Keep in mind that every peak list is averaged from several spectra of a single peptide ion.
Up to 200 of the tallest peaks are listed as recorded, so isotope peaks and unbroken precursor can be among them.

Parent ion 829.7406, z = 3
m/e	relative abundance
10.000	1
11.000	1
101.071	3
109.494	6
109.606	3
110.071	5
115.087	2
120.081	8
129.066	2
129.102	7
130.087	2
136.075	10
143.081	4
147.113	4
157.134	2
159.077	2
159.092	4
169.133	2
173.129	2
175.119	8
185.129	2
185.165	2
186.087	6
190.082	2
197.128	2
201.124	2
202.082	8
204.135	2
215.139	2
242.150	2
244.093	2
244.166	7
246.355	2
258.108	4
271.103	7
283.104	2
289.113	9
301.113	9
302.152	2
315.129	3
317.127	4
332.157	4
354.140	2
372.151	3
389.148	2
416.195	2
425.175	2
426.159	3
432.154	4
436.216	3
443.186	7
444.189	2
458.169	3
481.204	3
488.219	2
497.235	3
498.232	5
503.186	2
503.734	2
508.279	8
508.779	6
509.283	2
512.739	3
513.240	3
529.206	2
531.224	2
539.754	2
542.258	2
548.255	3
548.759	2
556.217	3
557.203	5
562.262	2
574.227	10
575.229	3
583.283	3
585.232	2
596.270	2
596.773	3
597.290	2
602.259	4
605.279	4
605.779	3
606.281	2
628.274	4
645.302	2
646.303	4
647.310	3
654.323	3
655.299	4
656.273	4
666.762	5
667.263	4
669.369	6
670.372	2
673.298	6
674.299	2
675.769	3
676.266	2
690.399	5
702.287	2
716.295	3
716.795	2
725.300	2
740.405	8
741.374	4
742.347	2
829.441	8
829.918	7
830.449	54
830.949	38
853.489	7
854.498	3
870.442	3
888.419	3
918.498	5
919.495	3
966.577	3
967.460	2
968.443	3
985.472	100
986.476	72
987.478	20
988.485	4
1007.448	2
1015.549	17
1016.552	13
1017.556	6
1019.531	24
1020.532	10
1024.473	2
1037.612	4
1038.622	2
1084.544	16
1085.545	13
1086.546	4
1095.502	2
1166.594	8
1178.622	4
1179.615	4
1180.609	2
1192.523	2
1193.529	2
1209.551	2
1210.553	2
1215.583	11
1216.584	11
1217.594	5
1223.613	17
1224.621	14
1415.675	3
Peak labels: 101.071 -> a1 | 110.071 -> Imm-H | 129.102 -> y1-H2O | 130.087 -> y1-NH3 | 136.075 -> Imm-Y | 147.113 -> y1 | 242.150 -> b2 | 503.734 -> b10-H2O^2 | 508.279 -> y9^2 | 508.779 -> y9^2 isotope | 509.283 -> y9^2 2nd isotope | 512.739 -> b10^2 | 513.240 -> b10^2 isotope | 539.754 -> b11-NH3^2 | 548.255 -> b11^2 | 548.759 -> b11^2 isotope | 596.773 -> b12-H2O^2 | 646.303 -> b13-H2O^2 | 655.299 -> b13^2 | 690.399 -> y6 | 918.498 -> y8 | 919.495 -> y8 isotope | 1007.448 -> b10-NH3 | 1015.549 -> y9 | 1016.552 -> y9 isotope | 1017.556 -> y9 2nd isotope | 1024.473 -> b10 | 1095.502 -> b11 | 1178.622 -> y10 | 1179.615 -> y10 isotope | 1180.609 -> y10 2nd isotope | 1192.523 -> b12-H2O | 1193.529 -> b12-H2O isotope
Interpretation: QLGHEVTGSDAN[Deamidated]VYPPMSTLLEK
Match probability: 0.90
Lower-ranked matches: none
Modified residues: deamidation on N12
Elemental formula: C108H171N27O38S
Source protein: UDP-N-acetylmuramate--L-alanyl-gamma-D-glutamyl-meso-2,6-diaminoheptandioate ligase (mpl, P37773)
Position in protein: 22-44
Species: Escherichia coli
Order not shown by the fragments: Q1-L2, G3-D10, N12-V13, P16-M17, S18-E22

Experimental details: The analysed material came from Escherichia coli. The spectra were recorded with HCD fragmentation.